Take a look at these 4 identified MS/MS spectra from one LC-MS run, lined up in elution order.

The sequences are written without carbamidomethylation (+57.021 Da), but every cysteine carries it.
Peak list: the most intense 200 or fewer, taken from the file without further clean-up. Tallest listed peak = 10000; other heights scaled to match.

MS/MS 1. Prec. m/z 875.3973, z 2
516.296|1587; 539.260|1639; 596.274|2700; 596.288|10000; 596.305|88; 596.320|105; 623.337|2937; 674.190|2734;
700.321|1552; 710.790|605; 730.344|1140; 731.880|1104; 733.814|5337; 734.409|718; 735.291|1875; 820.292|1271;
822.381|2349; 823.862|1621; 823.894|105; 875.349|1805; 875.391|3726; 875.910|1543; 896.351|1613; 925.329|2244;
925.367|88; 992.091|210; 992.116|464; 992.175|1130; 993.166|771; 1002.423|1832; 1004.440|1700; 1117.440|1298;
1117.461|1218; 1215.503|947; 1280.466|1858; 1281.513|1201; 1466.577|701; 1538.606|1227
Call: LVAWYDNEYGYSNR
Match confidence: 90%
Peak labels: 733.814 [y11++]; 875.391 [prec++]; 596.274 [y5]; 1002.423 [y8]; 539.260 [y4]; 1117.461 [y9]; 730.344 [b6-H2O]; 1466.577 [y11]

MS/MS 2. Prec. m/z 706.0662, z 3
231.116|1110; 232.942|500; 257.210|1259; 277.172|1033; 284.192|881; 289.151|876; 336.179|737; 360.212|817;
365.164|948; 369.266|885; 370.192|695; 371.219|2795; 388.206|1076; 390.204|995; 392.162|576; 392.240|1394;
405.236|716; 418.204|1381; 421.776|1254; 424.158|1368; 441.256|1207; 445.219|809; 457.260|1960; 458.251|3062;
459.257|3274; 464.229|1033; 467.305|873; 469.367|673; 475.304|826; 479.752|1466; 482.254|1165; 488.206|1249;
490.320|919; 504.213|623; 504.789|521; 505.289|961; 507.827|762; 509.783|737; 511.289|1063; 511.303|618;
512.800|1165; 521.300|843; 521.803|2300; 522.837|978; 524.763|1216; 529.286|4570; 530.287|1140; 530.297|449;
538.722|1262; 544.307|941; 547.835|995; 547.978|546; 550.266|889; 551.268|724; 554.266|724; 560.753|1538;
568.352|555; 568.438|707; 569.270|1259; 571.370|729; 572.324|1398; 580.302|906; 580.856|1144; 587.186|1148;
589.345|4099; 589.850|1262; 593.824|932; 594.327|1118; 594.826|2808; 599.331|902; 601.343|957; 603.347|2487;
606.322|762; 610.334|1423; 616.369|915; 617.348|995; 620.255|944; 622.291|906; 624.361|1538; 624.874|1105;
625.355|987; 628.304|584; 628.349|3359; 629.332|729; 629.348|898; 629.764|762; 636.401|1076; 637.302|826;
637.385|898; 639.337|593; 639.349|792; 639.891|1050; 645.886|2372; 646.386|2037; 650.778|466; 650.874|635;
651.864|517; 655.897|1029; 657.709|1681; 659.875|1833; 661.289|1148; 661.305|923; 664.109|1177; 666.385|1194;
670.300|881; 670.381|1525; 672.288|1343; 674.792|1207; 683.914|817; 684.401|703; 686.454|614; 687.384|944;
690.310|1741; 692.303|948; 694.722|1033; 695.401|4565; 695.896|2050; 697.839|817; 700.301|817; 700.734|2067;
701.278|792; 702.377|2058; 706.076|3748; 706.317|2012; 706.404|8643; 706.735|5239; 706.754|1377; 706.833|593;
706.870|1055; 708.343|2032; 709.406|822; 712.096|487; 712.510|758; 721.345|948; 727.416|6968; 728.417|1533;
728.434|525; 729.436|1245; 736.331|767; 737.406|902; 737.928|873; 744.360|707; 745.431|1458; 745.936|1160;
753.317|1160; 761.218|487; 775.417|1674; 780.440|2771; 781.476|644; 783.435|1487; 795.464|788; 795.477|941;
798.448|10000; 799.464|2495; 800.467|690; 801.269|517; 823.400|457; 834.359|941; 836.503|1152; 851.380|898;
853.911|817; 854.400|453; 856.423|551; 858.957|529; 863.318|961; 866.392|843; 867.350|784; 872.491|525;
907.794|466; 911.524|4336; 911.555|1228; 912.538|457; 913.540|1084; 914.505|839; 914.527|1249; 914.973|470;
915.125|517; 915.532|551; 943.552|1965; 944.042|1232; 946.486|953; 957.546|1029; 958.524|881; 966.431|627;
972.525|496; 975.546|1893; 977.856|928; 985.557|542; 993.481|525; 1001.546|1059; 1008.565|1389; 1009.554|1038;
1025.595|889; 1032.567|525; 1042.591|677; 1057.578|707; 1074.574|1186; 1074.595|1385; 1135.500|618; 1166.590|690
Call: TENTKKVIQYLAVVASSHK
Match confidence: 90%
Peak labels: 798.448 [y8]; 727.416 [y7]; 529.286 [y10-NH3++]; 695.401 [b12++]; 911.524 [y9]; 628.349 [y6]; 594.826 [b10-NH3++]; 780.440 [y8-H2O]; 521.803 [b9++]; 702.377 [b6]; 695.896 [b12++ M+1]; 943.552 [y17++]; 659.875 [b11++]; 728.417 [y7 M+1]; 783.435 [b7-H2O]; 610.334 [y6-H2O]; 1074.595 [y10]; 914.527 [b8]; 512.800 [b9-H2O++]; 594.327 [b10-H2O++]; 629.348 [y6 M+1]; 709.406 [y7-H2O]; 1057.578 [y10-NH3]; 1042.591 [b9]; 650.874 [b11-H2O++]; 915.532 [b8 M+1]; 985.557 [b18++]

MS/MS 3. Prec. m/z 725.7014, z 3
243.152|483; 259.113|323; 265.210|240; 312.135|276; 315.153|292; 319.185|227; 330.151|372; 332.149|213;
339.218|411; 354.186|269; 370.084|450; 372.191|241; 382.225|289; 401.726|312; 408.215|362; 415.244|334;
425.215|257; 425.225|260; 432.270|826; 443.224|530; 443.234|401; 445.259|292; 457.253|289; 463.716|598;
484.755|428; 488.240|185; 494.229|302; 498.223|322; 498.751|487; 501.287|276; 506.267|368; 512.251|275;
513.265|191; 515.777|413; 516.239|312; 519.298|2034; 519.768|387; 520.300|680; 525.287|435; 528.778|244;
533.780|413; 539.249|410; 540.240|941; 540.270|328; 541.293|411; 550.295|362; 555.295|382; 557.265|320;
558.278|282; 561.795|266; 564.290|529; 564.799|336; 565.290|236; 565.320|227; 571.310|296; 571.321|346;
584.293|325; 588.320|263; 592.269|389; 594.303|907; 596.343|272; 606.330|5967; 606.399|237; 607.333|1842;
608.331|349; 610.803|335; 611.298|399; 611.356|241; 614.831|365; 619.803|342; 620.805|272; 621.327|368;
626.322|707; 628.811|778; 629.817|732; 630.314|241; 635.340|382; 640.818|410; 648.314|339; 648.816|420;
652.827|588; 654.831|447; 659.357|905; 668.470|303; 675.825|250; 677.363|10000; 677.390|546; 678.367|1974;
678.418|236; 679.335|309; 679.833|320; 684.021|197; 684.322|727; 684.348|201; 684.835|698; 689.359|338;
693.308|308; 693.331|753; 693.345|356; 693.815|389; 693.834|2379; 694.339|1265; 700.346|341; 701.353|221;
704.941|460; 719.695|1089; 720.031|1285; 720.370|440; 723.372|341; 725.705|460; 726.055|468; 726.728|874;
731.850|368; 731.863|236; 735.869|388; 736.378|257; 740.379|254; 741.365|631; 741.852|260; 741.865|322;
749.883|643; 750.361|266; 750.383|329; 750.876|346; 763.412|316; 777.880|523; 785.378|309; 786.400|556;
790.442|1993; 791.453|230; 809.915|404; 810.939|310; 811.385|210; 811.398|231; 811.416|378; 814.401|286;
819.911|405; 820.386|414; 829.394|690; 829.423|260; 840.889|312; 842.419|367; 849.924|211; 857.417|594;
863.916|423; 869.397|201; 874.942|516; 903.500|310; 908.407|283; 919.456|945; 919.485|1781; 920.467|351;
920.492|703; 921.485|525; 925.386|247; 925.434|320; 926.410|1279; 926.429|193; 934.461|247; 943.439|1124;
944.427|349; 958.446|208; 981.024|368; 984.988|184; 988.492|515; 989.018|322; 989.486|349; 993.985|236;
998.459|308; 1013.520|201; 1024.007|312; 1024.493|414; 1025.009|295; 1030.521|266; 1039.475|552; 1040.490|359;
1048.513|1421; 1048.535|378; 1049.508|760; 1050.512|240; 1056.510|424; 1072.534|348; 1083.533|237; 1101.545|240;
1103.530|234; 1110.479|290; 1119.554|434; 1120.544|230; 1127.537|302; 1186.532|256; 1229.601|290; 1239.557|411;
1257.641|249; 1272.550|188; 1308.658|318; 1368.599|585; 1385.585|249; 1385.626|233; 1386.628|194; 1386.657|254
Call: QADLEKEELAEELASSLSGR
Match confidence: 99%
Peak labels: 677.363 [y7]; 606.330 [y6]; 519.298 [y5]; 790.442 [y8]; 678.367 [y7 M+1]; 607.333 [y6 M+1]; 919.485 [y9]; 720.031 [prec-H2O+++ M+1]; 926.410 [b8-NH3]; 943.439 [b8]; 719.695 [prec-H2O+++]; 540.240 [b5-NH3]; 659.357 [y7-H2O]; 628.811 [b11++]; 693.331 [b12++]; 684.322 [b12-H2O++]; 920.492 [y9 M+1]; 520.300 [y5 M+1]; 749.883 [b13++]; 741.365 [b13-NH3++]; 463.716 [b8-NH3++]; 1368.599 [b12-NH3]; 786.400 [a7]; 1039.475 [b9-NH3]; 564.290 [b10++]; 988.492 [y18++]; 725.705 [prec+++]; 720.370 [prec-H2O+++ M+2]; 1119.554 [y11]; 1056.510 [b9]; 863.916 [b16-NH3++]; 820.386 [b15-NH3++]; 1239.557 [b11-NH3]; 539.249 [b5-H2O]; 819.911 [b15-H2O++]; 809.915 [y15++]; 519.768 [b9-H2O++]; 1048.535 [y10]; 608.331 [y6 M+2]; 619.803 [b11-H2O++]; 750.383 [b13++ M+1]; 741.865 [b13-NH3++ M+1]; 557.265 [b5]; 925.434 [b8-H2O]; 1024.007 [y19++]; 785.378 [b14++]; 814.401 [b7]; 501.287 [y5-H2O]; 1030.521 [y10-H2O]; 588.320 [y6-H2O]; 528.778 [b9++]; 1101.545 [y11-H2O]; 1385.626 [b12]; 1386.628 [b12 M+1]; 926.429 [b8-H2O M+1]

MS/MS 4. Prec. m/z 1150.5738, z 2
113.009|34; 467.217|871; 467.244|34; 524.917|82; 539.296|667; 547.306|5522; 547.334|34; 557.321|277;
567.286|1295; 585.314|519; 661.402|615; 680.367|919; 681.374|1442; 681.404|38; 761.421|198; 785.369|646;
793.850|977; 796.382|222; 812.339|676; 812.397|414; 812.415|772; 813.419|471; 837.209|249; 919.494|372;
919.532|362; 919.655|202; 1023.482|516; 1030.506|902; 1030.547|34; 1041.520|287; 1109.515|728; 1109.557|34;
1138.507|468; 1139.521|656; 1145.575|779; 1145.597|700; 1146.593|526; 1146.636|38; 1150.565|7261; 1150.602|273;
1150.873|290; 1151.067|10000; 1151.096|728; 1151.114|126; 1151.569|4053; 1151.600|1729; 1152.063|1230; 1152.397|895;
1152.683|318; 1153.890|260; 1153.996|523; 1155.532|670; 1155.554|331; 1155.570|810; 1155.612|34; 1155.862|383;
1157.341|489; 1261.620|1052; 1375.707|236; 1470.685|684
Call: QLENVLDDLDPESATLPAGFR
Match confidence: 90%
Peak labels: 547.306 [y5]; 567.286 [b5-NH3]; 680.367 [b6-NH3]; 467.217 [b4-H2O]; 812.415 [b7]; 1145.597 [y11]; 1146.593 [y11 M+1]; 1023.482 [b9-NH3]; 813.419 [b7 M+1]; 1138.507 [b10-NH3]; 919.494 [y9]; 1155.554 [b10]; 761.421 [y7]; 1030.547 [y10-H2O]

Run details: The sample comes from Mus musculus. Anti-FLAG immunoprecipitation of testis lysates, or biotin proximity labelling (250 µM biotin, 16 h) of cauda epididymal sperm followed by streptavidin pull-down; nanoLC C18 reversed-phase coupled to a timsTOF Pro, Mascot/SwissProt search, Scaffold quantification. Sample conditions: method: nanoLC-MS/MS, timsTOF Pro. The proteins had been digested by trypsin.